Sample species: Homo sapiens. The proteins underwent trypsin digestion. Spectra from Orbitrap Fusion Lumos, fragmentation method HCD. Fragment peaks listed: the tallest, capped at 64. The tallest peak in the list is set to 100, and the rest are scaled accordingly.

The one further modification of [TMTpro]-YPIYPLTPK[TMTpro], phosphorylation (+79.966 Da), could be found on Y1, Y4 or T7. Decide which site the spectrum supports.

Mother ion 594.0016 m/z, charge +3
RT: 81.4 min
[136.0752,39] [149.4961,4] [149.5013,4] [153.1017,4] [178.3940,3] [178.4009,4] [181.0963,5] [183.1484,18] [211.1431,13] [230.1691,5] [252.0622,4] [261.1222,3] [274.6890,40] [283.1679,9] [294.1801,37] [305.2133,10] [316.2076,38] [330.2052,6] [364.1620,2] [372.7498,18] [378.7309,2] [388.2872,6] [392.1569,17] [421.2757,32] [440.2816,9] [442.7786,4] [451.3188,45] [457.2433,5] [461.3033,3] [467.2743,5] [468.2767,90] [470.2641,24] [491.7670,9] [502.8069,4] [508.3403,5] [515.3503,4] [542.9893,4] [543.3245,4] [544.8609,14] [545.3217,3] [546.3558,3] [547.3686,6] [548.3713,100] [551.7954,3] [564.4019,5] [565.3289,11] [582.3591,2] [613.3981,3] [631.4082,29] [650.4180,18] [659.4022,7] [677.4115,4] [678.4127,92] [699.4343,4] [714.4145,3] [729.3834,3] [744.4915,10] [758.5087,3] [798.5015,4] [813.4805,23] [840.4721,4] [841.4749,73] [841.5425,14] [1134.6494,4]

The modification sits at T7, so the peptide is [TMTpro]-YPIYPLT[Phospho]PK[TMTpro]. The signal assigned to y5²⁺ at 470.2641, y3 at 729.3834 and b4 at 841.4749 is compatible with T7 and not with Y4. The fragment evidence, b1 at 468.2767, b3 at 678.4127 and b4 at 841.4749, agrees with T7 but not with Y1.

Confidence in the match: secure, 99%
Explained peaks: Y immonium (136.08), internal PI-CO (183.15), internal PI (211.14), internal YP (261.12), y2²⁺ (274.69), intact tag (305.21), y3-H3PO4²⁺ (316.21), y4-H3PO4²⁺ (372.75), internal PLT[Phospho] (392.16), y5-H3PO4²⁺ (421.28), a1 (440.28), y1 (451.32), b1 (468.28), y5²⁺ (470.26), y6-H3PO4²⁺ (502.81), y2 (548.37), y6²⁺ (551.80), b2 (565.33), y3-H3PO4 (631.41), a3 (650.42), b3 (678.41), y3 (729.38), y4-H3PO4 (744.49), a4 (813.48), b4 (841.47), y5-H3PO4 (841.54), b7-H3PO4 (1134.65)